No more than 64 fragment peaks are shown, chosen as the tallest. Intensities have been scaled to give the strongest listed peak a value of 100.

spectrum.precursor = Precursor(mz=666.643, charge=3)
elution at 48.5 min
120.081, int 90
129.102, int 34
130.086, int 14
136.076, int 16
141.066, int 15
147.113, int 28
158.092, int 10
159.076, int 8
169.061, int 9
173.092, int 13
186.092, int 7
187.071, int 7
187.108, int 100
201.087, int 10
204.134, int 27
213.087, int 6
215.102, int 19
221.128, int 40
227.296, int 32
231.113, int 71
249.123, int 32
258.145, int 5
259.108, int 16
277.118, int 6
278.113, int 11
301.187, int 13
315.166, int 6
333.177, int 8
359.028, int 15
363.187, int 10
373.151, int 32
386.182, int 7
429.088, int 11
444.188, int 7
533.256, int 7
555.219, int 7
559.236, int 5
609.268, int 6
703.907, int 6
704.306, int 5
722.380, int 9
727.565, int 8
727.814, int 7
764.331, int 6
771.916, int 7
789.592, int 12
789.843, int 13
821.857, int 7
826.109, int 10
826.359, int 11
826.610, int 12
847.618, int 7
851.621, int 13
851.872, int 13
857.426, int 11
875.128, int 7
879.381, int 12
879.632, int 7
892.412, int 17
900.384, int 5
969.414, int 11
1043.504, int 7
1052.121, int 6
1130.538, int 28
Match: DVGGYNYVSWYQQHPGK - 0.90
Formula: C92H124N24O27; Calculated mass: 1996.9068 Da; Matched intensity: 32%; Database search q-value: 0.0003; Neutral mass: 1996.907 Da
Assigned peaks:
120.081, int 90 (?)
129.102, int 34 (y1-H2O)
130.086, int 14 (y1-NH3)
136.076, int 16 (Y immonium)
141.066, int 15 (?)
147.113, int 28 (y1)
158.092, int 10 (?)
159.076, int 8 (?)
169.061, int 9 (?)
173.092, int 13 (?)
186.092, int 7 (?)
187.071, int 7 (?)
187.108, int 100 (a2)
201.087, int 10 (?)
204.134, int 27 (y2)
213.087, int 6 (?)
215.102, int 19 (b2)
221.128, int 40 (?)
227.296, int 32 (?)
231.113, int 71 (?)
249.123, int 32 (?)
258.145, int 5 (?)
259.108, int 16 (?)
277.118, int 6 (?)
278.113, int 11 (int GGY)
301.187, int 13 (y3)
315.166, int 6 (?)
333.177, int 8 (?)
359.028, int 15 (?)
363.187, int 10 (?)
373.151, int 32 (?)
386.182, int 7 (?)
429.088, int 11 (?)
444.188, int 7 (?)
533.256, int 7 (?)
555.219, int 7 (?)
559.236, int 5 (?)
609.268, int 6 (?)
703.907, int 6 (?)
704.306, int 5 (?)
722.380, int 9 (?)
727.565, int 8 (?)
727.814, int 7 (?)
764.331, int 6 (?)
771.916, int 7 (?)
789.592, int 12 (?)
789.843, int 13 (?)
821.857, int 7 (?)
826.109, int 10 (?)
826.359, int 11 (?)
826.610, int 12 (?)
847.618, int 7 (?)
851.621, int 13 (?)
851.872, int 13 (?)
857.426, int 11 (y7)
875.128, int 7 (?)
879.381, int 12 (?)
879.632, int 7 (?)
892.412, int 17 (y15++)
900.384, int 5 (?)
969.414, int 11 (?)
1043.504, int 7 (y8)
1052.121, int 6 (?)
1130.538, int 28 (y9)

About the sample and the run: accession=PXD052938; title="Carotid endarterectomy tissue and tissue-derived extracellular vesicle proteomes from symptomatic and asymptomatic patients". Species: Homo sapiens. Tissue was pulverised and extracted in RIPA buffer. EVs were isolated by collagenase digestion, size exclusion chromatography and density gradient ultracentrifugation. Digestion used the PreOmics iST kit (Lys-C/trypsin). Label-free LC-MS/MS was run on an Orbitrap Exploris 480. The protease here was trypsin. Tandem mass spectra were obtained on Orbitrap Exploris 480 by means of HCD fragmentation.